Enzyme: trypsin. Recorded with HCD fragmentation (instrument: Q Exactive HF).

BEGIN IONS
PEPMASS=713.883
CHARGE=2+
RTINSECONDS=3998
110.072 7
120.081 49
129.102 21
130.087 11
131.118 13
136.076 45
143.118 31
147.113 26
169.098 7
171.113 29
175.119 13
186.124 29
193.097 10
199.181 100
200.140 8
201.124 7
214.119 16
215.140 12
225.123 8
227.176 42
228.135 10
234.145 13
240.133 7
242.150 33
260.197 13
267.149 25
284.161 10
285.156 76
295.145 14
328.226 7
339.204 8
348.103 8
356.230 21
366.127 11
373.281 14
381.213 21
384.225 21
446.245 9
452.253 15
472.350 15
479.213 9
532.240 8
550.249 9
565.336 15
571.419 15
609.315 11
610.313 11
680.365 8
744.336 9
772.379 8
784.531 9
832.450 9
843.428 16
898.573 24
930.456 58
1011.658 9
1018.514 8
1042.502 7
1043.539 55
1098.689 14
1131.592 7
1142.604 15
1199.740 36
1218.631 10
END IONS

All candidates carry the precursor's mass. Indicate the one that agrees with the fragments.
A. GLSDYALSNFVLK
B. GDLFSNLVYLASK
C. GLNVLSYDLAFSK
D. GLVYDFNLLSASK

C
Matched b and y ions by option: 3 for A, 2 for B, 13 for C and 3 for D.

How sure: very strong, 99%
Assigned peaks: [(120.081, "imm. F"), (129.102, "y1-H2O+"), (130.087, "y1-NH3+"), (136.076, "imm. Y"), (143.118, "a2+"), (147.113, "y1+"), (171.113, "b2+"), (186.124, "int NV-CO"), (200.140, "int LN-CO"), (201.124, "int LS"), (214.119, "int NV"), (228.135, "int LN"), (234.145, "y2+"), (267.149, "b3-H2O+"), (285.156, "b3+"), (356.230, "a4+"), (366.127, "int SYD"), (381.213, "y3+"), (384.225, "b4+"), (452.253, "y4+"), (479.213, "int LSYD"), (565.336, "y5+"), (680.365, "y6+"), (843.428, "y7+"), (930.456, "y8+"), (1043.539, "y9+"), (1142.604, "y10+")]
Probably mixed in: IITSLNNVVVLLK, charge 2, m/z 713.46; its peaks: b2+ 227.176, y2+ 260.197, b3+ 328.226, y3+ 373.281, y4+ 472.350, y5+ 571.419, y7+ 784.531, y8+ 898.573, y9+ 1011.658, y10+ 1098.689, y11+ 1199.740